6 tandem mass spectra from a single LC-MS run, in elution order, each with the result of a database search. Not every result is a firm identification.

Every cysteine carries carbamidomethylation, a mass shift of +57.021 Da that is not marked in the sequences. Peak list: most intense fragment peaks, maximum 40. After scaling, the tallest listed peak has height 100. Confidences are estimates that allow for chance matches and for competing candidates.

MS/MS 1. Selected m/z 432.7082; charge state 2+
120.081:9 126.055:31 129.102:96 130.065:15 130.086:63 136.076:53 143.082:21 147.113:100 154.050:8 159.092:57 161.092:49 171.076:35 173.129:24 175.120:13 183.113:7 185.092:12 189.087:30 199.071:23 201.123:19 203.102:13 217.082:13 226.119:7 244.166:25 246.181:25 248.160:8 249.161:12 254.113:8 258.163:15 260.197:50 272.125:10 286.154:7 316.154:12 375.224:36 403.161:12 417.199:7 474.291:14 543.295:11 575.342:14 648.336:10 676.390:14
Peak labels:
147.113 → y1
246.181 → y2
648.336 → y5
217.082 → b2
129.102 → y1-H2O
130.086 → y1-NH3
543.295 → y4-H2O
316.154 → y5-NH3++
199.071 → b2-H2O
189.087 → a2
403.161 → int(SEW)
159.092 → Imm-W
Possible peptides:
- ESSEWVK - 0.45
Probable co-eluting peptide: TSTTVDLK/2 at m/z 432.74, with y2 260.197, y3 375.224, y4 474.291, y5 575.342, y6 676.390

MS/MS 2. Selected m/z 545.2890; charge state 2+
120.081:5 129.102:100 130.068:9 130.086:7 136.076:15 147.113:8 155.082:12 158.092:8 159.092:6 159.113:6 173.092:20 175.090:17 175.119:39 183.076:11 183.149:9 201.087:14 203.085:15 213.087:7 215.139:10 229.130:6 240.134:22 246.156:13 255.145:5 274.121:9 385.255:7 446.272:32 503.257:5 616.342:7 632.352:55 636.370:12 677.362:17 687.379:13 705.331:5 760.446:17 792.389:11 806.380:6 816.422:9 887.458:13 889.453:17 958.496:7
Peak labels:
175.119 → y1
246.156 → y2
446.272 → y4
632.352 → y5
760.446 → y6
201.087 → b2
158.092 → y1-NH3
229.130 → y2-NH3
183.076 → b2-H2O
173.092 → a2
159.092 → Imm-W
Possible peptides:
- EAEKWSLAR - 0.98
Modified residues: none | Molecular formula: C48H76N14O15 | Intensity explained: 37% | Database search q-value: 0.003 | Order not fixed by the main ion series: E1-A2, S6-L7
Probable co-eluting peptide: MAAEALQEAR/2 at m/z 545.27, with b2 203.085, b3 274.121, y4 503.257, y5 616.342, y6 687.379, y7 816.422, y8 887.458, y9 958.496

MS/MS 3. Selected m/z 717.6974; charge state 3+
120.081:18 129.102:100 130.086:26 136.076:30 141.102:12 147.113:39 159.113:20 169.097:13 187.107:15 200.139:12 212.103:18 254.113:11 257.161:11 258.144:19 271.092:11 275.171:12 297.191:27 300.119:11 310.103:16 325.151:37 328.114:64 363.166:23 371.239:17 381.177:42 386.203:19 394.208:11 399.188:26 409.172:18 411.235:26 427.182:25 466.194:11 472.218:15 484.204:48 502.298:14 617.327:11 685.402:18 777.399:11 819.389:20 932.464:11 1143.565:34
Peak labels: nothing assigned
Possible peptides: not identified

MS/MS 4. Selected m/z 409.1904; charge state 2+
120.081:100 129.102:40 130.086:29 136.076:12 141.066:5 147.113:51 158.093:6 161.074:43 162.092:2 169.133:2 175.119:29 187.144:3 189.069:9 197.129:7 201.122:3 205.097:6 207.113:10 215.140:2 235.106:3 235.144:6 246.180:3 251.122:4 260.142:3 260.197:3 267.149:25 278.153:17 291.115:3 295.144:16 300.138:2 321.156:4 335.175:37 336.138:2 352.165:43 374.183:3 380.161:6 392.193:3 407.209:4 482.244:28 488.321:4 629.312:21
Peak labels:
147.113 → y1
278.153 → y2
335.175 → y3
482.244 → y4
629.312 → y5
189.069 → b2
336.138 → b3
129.102 → y1-H2O
130.086 → y1-NH3
260.142 → y2-H2O
161.074 → a2
205.097 → int(FG)
267.149 → int(FF-CO)
295.144 → int(FF)
352.165 → int(FFG)
120.081 → Imm-F
Possible peptides:
- GMFFGMK - 0.85
Modified residues: none | Molecular formula: C38H56N8O8S2 | Intensity explained: 79% | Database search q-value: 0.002 | Order not fixed by the main ion series: G1-M2

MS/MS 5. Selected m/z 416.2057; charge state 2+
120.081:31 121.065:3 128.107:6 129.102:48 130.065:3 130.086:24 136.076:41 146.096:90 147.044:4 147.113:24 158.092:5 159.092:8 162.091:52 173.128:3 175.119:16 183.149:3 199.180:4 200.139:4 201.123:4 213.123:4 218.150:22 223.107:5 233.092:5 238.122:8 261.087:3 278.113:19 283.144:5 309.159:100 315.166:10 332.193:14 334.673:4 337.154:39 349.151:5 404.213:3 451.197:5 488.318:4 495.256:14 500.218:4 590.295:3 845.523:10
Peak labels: nothing assigned
Possible peptides: no peptide assigned

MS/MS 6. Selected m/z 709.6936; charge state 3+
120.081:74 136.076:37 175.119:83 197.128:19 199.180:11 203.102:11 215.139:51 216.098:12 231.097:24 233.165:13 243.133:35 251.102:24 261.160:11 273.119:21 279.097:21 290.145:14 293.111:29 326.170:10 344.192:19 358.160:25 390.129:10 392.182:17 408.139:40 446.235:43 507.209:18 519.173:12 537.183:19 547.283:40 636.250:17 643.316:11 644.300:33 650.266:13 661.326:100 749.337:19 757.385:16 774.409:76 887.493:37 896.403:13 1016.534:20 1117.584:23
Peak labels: nothing assigned
Possible peptides: not identified

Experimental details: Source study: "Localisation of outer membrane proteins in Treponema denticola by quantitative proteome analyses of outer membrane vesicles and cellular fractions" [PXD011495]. Origin (species): Treponema denticola ATCC 35405. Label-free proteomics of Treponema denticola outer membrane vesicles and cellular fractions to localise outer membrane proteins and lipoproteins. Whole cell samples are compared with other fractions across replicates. Sample conditions: strain: ATCC 35405. The protease here was trypsin. Spectra from Q Exactive.